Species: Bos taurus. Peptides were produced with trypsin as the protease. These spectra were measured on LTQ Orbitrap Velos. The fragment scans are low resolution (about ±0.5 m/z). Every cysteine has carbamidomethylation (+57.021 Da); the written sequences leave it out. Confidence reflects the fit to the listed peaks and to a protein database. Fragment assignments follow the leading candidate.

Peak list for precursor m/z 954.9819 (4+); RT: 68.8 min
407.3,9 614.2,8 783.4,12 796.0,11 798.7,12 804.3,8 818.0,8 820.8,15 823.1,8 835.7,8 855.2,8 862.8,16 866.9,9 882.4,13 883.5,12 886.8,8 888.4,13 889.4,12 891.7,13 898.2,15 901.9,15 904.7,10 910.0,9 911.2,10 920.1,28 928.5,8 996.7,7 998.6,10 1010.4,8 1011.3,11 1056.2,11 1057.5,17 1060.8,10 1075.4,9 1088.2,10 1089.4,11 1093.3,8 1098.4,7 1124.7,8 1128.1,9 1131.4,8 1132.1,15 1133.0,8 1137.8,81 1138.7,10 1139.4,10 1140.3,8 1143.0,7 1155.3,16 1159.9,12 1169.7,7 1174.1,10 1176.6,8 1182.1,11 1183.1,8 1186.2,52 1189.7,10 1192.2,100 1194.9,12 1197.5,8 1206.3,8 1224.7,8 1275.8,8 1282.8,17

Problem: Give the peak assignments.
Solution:
m/z 407.3: y(3) +YPK
m/z 783.4: y(6) +NDF
m/z 882.4: y(7) +V
m/z 1182.1: y(31)(3+)
m/z 1010.4: b(18)(2+)
m/z 1060.8: b(19)(2+) +T
m/z 1089.4: b(20)(2+) +G
m/z 888.4: b(25)(3+)
m/z 1137.8: b(31)(3+)
m/z 1192.2: b(32)(3+) +Y
m/z 928.5: b(9)-18

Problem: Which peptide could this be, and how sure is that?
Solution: {"SDAEPSVFLFKPSDEQLKTGTVSVVCLVNDFYPK": "confident"}